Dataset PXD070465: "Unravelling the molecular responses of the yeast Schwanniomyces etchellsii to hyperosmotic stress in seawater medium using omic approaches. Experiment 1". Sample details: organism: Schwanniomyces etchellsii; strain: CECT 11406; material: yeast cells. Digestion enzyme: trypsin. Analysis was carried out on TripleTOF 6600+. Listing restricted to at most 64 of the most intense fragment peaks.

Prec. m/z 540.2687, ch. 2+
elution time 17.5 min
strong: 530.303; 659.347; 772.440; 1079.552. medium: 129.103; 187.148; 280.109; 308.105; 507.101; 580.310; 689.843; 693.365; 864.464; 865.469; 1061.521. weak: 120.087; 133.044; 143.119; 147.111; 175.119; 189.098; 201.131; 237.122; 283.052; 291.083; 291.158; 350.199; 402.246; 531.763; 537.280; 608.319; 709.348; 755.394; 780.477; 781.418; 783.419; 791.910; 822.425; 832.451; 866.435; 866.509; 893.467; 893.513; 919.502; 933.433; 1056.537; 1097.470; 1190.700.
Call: C[Carbamidomethyl]FLEQNLR
ID confidence: 0.99
Other contenders: none
Modifications: carbamidomethylation on C1 | Chemical formula: C46H74N14O14S | Theoretical neutral mass: 1078.5230 Da | Mass error: -0.1 ppm | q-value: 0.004
Matched peaks: y6 772.440 | y4 530.303 | y5 659.347 | a2 280.109 | b2 308.105 | y1 175.119 | y7 919.502 | y3 402.246 | a1 133.044 | y6-NH3 755.394 | precursor-NH3++ 531.763